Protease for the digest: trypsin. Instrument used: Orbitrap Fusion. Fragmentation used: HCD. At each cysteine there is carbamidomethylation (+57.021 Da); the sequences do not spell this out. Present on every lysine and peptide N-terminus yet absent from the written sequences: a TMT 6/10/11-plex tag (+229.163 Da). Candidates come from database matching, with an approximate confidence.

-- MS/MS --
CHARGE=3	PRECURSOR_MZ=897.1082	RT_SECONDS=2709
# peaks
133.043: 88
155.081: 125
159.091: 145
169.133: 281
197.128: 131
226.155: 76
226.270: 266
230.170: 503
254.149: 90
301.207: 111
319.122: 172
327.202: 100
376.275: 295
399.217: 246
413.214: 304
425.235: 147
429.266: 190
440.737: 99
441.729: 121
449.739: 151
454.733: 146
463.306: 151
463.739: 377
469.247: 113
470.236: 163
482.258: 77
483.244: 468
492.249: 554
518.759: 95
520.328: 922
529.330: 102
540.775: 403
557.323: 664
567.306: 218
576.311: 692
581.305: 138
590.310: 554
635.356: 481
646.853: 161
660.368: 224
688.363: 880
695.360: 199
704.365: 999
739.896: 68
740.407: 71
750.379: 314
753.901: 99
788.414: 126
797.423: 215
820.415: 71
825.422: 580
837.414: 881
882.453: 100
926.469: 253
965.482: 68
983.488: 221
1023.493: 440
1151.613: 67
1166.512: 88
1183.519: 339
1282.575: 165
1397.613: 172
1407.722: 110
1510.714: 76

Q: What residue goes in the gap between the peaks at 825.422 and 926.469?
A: Here the gap is 101.047, a match for threonine (T) with its residue mass of 101.048.

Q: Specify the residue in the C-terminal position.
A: It is lysine (K).

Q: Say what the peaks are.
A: 376.28 -> y1, 463.31 -> y2, 520.33 -> y3, 635.36 -> y4, 750.38 -> y5, 837.41 -> y6, 1023.49 -> y7, 1183.52 -> y8, 1397.61 -> y10, 1510.71 -> y11, 301.21 -> b1, 429.27 -> b2, 557.32 -> b3, 688.36 -> b4, 825.42 -> b5, 413.21 -> b5^2, 926.47 -> b6, 463.74 -> b6^2, 983.49 -> b7, 492.25 -> b7^2, 540.78 -> b8^2, 590.31 -> b9^2, 646.85 -> b10^2, 1407.72 -> b11, 704.37 -> b11^2, 753.90 -> b12^2, 454.73 -> b6-H2O^2, 965.48 -> b7-H2O, 483.24 -> b7-H2O^2, 581.31 -> b9-H2O^2, 695.36 -> b11-H2O^2, 529.33 -> a3, 660.37 -> a4, 797.42 -> a5, 155.08 -> internal GP, 169.13 -> internal PV-CO, 197.13 -> internal PV, 254.15 -> internal GPV, 133.04 -> imm. C(cam), 159.09 -> imm. W, 230.17 -> whole tag

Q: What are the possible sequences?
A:
1) AQQMHTGPVLDVCWSDDGSK, probability 0.99

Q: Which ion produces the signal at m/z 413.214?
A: m/z 413.214 is b5^2: the first 5 residues (AQQMH), charge 2+.

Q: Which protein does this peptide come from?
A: mRNA export factor RAE1 (RAE1, P78406), residues 81 to 100.